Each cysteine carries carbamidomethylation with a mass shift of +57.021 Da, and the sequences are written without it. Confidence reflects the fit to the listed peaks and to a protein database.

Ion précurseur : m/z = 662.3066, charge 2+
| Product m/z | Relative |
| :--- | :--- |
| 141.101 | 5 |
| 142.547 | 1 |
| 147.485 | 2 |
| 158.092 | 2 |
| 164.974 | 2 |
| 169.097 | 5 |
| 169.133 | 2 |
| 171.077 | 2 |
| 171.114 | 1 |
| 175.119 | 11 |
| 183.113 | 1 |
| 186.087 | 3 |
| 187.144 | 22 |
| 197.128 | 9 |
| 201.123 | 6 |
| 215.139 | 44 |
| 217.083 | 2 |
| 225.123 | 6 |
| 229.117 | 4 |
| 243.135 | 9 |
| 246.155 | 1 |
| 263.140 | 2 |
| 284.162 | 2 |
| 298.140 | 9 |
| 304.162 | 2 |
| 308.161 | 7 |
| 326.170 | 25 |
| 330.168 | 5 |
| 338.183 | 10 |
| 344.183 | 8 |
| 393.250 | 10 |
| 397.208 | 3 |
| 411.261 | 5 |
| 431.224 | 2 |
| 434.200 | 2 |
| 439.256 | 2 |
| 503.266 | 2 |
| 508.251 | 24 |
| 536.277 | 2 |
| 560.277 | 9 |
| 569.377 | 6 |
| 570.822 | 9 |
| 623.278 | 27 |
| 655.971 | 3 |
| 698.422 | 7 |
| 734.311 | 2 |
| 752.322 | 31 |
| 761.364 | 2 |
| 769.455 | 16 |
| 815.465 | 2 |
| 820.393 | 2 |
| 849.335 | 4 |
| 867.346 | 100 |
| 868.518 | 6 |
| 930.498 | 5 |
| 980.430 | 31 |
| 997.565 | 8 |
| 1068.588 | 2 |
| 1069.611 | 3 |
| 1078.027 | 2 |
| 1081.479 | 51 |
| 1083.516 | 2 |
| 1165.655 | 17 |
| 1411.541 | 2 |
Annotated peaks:
175.119,y1
304.162,y2
508.251,y4
623.278,y5
752.322,y6
867.346,y7
980.430,y8
1081.479,y9
243.135,b2
344.183,b3
158.092,y1-NH3
434.200,y3-NH3
734.311,y6-H2O
849.335,y7-H2O
225.123,b2-H2O
326.170,b3-H2O
439.256,b4-H2O
215.139,a2
201.123,int ID-CO
229.117,int ID
330.168,int TID
Shortlist: {"ELTIDEDGFER": "99%"}
Formula: C56H86N14O23 | Observed mass: 1322.599 Da

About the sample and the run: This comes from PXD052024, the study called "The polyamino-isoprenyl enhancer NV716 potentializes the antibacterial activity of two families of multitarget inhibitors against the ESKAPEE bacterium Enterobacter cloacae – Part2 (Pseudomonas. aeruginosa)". Sampled organism(s): Pseudomonas aeruginosa BWHPSA046. Sample details: strain: PAO1; material: total cell lysate; extract: streptavidin enrichment of desthiobiotin-clicked proteins. Proteolysis was carried out with trypsin. Note that the instrument was Q Exactive Plus. Fragments with a clear isotope pattern were recalculated as singly charged ions.